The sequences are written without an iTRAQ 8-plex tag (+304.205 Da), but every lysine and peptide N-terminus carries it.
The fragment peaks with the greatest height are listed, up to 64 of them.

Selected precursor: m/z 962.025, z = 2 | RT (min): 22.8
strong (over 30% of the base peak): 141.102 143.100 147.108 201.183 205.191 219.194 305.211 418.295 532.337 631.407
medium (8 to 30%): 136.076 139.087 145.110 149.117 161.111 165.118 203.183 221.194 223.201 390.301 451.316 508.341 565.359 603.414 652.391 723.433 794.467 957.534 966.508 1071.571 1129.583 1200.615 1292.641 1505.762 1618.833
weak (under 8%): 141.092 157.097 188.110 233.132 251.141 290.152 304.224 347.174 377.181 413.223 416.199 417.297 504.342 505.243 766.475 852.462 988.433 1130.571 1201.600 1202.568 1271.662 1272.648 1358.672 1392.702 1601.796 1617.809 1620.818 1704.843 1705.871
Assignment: INVYYNEASGGK (confidence 99%)
Mods: only the fixed ones
Monoisotopic mass: 1922.0359 Da
Order taken from the database: none
Ion assignments:
136.08 → Imm-Y
305.21 → whole tag
377.18 → int NVY
390.30 → a(1)
418.30 → b(1)
451.32 → y(1)
504.34 → a(2)
508.34 → y(2)
532.34 → b(2)
565.36 → y(3)
603.41 → a(3)
631.41 → b(3)
652.39 → y(4)
723.43 → y(5)
766.48 → a(4)
794.47 → b(4)
852.46 → y(6)
957.53 → b(5)
966.51 → y(7)
1071.57 → b(6)
1129.58 → y(8)
1200.62 → b(7)
1271.66 → b(8)
1292.64 → y(9)
1358.67 → b(9)
1505.76 → y(11)

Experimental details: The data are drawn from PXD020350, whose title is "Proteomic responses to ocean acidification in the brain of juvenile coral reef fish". Origin (species): Acanthochromis polyacanthus. Sample details: material: whole brain; time: juvenile, 5 weeks old; extract: protein, tryptic peptides, SCX fractionated; mixed channels: control and elevated CO2 (short-term, long-term, inter-generational) for sensitive and tolerant parental phenotypes. The protein sample was treated with trypsin for digestion. Spectra from Q Exactive HF.